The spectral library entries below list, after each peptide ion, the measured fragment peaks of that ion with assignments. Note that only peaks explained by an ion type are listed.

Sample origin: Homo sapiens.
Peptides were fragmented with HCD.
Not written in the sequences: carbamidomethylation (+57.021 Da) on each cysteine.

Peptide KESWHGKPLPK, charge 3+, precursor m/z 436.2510
110.072;20 "immonium H"
129.103;96 "y1-H2O"
130.087;10 "y1-NH3"
147.114;20 "y1"
186.125;8 "internal GK"
226.156;38 "y2-H2O"
244.167;100 "y2"
388.747;14 "y7++"
430.577;88 "parent-NH3+++"
454.304;13 "y4"
523.778;37 "b9-NH3++"
580.820;13 "b10++"
581.318;32 "y10-NH3++"
582.404;11 "y5"
589.823;67 "y10++"
639.422;49 "y6"
Reliability: almost certain, 99%

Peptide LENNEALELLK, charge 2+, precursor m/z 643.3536
102.056;30 "immonium E"
129.103;24 "y1-H2O"
130.087;17 "y1-NH3"
147.113;36 "y1"
215.139;100 "a2"
229.093;14 "internal NN"
243.134;79 "b2"
244.094;15 "internal EN"
260.197;25 "y2"
357.177;10 "b3"
373.279;24 "y3"
427.257;9 "internal ALEL"
502.323;25 "y4"
615.408;28 "y5"
686.445;50 "y6"
815.486;26 "y7"
929.531;20 "y8"
1043.574;56 "y9"
1172.616;13 "y10"
Reliability: almost certain, 99%

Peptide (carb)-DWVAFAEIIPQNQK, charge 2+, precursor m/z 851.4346
129.102;4 "y1-H2O"
147.113;5 "y1"
159.092;39 "immonium W"
201.087;3 "internal AE"
226.119;10 "internal PQ"
243.108;4 "internal QN"
314.171;4 "internal AEI"
327.109;13 "b2-H2O"
340.162;11 "internal PQN"
345.119;54 "b2"
348.156;5 "internal FAE"
357.190;6 "internal WVA"
372.188;5 "y3-NH3"
389.214;19 "y3"
416.193;5 "a3"
419.193;4 "internal AFAE"
444.187;60 "b3"
461.239;4 "internal FAEI"
468.220;10 "internal PQNQ"
500.245;4 "y4-NH3"
515.225;51 "b4"
517.274;4 "y4"
597.298;10 "y5-NH3"
614.326;100 "y5"
662.293;15 "b5"
727.409;14 "y6"
733.329;10 "b6"
840.493;3 "y7"
969.531;4 "y8"
1040.574;7 "y9"
1187.640;4 "y10"
Reliability: almost certain, 99%